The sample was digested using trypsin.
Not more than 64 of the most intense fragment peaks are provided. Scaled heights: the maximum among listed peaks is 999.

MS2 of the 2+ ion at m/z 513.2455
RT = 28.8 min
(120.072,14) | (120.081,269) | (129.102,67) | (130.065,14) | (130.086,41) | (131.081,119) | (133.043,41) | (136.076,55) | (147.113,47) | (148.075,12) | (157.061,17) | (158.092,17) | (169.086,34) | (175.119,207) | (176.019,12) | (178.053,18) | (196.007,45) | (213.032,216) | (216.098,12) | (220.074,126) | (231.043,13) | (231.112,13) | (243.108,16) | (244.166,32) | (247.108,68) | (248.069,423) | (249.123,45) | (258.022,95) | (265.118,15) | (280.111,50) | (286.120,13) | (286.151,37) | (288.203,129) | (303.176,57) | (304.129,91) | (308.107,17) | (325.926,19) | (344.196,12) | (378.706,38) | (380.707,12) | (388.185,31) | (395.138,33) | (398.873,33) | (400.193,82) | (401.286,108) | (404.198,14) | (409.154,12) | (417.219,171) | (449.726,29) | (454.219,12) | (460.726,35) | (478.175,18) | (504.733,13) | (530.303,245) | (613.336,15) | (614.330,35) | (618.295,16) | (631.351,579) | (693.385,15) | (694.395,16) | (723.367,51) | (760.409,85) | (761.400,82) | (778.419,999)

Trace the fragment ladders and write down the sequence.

Precursor (2+) at m/z 513.2455: neutral mass 1024.476 Da.

y ladder, starting at 19.018 for water plus a proton, read from the C-terminus:
y1 175.119: +156.101 = R
y2 303.176: +128.057 = Q
y3 417.219: +114.043 = N
y4 530.303: +113.084 = L/I
y5 631.351: +101.048 = T
y6 778.419: +147.068 = F
Interval from the last y ion to the full peptide (MH+): 247.06 = maybe C(+57.02) + S; order not shown

b ions, from the N-terminus, starting at a proton (1.007):
b2 248.069: +247.062 = maybe C(+57.02) + S; order not shown
b3 395.138: +147.069 = F

Result: <247.062>FTLNQR, incomplete where a mass is shown. I and L are not distinguished.

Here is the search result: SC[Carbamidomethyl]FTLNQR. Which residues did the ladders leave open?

247.062 = SC[Carbamidomethyl] (calculated 247.063)
The peptide's calculated mass is 1024.476 Da.

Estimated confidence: 99%
Peak assignments:
m/z 175.119: y1
m/z 303.176: y2
m/z 417.219: y3
m/z 530.303: y4
m/z 631.351: y5
m/z 778.419: y6
m/z 248.069: b2
m/z 395.138: b3
m/z 158.092: y1-NH3
m/z 286.151: y2-NH3
m/z 400.193: y3-NH3
m/z 613.336: y5-H2O
m/z 614.330: y5-NH3
m/z 760.409: y6-H2O
m/z 380.707: y6-H2O++
m/z 460.726: y7-H2O++
m/z 478.175: b4-H2O
m/z 220.074: a2
m/z 504.733: prec-NH3++
m/z 231.112: internal FT-H2O
m/z 243.108: internal NQ
m/z 249.123: internal FT
m/z 280.111: internal C[Carbamidomethyl]F-CO
m/z 308.107: internal C[Carbamidomethyl]F
m/z 409.154: internal C[Carbamidomethyl]FT
m/z 120.081: immonium F
m/z 133.043: immonium C(cam)